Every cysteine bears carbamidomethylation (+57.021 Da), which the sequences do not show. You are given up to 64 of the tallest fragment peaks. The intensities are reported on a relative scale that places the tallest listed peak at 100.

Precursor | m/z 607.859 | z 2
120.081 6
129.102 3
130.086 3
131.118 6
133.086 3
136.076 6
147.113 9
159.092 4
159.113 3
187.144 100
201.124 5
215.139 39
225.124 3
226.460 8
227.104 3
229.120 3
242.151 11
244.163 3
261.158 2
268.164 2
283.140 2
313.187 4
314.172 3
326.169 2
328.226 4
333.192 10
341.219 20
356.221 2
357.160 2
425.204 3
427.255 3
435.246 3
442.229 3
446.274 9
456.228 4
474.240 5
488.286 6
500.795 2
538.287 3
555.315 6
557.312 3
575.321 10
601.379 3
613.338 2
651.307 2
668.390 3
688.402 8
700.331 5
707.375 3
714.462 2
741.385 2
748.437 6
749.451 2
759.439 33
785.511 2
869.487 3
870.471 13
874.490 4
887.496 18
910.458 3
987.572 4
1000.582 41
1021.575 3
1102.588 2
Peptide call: TILQAIELWK
Match confidence: firm, 99%
Other candidates: none
Mods: none | Calculated mass: 1213.7071 Da | Intensity explained: 68% | Cleavages seen: 8 of 9 | Observed mass: 1213.703 Da
Fragment assignments: {"147.113": "y1", "333.192": "y2", "446.274": "y3", "575.321": "y4", "688.402": "y5", "759.439": "y6", "887.496": "y7", "1000.582": "y8", "500.795": "y8 2+", "215.139": "b2", "328.226": "b3", "129.102": "y1-H2O", "130.086": "y1-NH3", "557.312": "y4-H2O", "869.487": "y7-H2O", "870.471": "y7-NH3", "435.246": "y7-H2O 2+", "187.144": "a2", "242.151": "LQ internal", "313.187": "LQA internal", "314.172": "AIE internal", "427.255": "AIEL internal", "442.229": "QAIE internal", "159.092": "W immonium"}

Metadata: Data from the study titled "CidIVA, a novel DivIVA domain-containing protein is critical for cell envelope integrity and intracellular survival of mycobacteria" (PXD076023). The study examines the function of DivIVA-domain proteins of Mycobacterium smegmatis, here the interaction partners of Msm5083 in lipid biogenesis. Anti-FLAG immunoprecipitates from a strain expressing 3XFLAG-tagged Msm5083 and from a control strain carrying the empty 3XFLAG vector, both grown 12 h, were compared in four biological replicates each. The sample: organism: Mycobacterium smegmatis; material: cell lysate immunoprecipitate; treatment: anti-FLAG pull-down; time: 12 h growth. Protease: trypsin. Instrument used: orbitrap. Fragmentation used: HCD.